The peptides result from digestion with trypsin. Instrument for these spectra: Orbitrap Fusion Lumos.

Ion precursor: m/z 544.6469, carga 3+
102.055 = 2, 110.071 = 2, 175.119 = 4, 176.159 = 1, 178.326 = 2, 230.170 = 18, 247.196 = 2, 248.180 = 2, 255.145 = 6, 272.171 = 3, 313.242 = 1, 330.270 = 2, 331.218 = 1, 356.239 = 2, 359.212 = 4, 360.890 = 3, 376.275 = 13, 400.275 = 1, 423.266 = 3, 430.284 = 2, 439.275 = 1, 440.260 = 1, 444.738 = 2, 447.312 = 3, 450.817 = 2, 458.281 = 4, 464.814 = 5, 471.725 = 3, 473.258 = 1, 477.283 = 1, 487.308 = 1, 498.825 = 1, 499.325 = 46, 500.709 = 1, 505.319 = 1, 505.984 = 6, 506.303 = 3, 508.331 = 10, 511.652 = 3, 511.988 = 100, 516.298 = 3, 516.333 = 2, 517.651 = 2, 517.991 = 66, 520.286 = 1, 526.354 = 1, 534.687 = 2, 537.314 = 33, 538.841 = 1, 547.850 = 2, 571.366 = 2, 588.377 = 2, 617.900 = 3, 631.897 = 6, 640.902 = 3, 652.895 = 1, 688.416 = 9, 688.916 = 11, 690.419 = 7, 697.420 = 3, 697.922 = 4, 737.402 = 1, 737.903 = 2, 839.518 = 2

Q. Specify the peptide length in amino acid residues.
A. It contains 10 residues.

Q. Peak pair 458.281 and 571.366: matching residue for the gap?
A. The gap is 113.085, which matches leucine or isoleucine (L/I), residue mass 113.084.

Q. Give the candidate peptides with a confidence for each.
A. (tmt)-EVIK(tmt)S(ph)PPAPR
Estimated confidence: confident, 99%

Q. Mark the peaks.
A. [(102.055, "immonium E"), (175.119, "y(1)"), (230.170, "tag ion"), (255.145, "y(2)-NH3"), (272.171, "y(2)"), (331.218, "a(1)"), (359.212, "b(1)"), (430.284, "a(2)"), (440.260, "y(4)"), (458.281, "b(2)"), (464.814, "b(4)++"), (499.325, "b(5)-H3PO4++"), (511.988, "p-H3PO4+++"), (520.286, "y(5)-NH3"), (537.314, "y(5)"), (538.841, "y(8)-H3PO4++"), (547.850, "b(6)-H3PO4++"), (571.366, "b(3)"), (588.377, "y(9)-H3PO4++"), (631.897, "b(8)-H3PO4++")]

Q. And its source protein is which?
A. SAM and SH3 domain-containing protein 1 (Sash1, P59808), residues 431 to 440.

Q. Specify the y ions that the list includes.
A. y1, y2, y4 and y5.

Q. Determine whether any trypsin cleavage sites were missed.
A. The peptide has 1, after K4.

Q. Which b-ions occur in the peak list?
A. b1, b2, b3 and b4.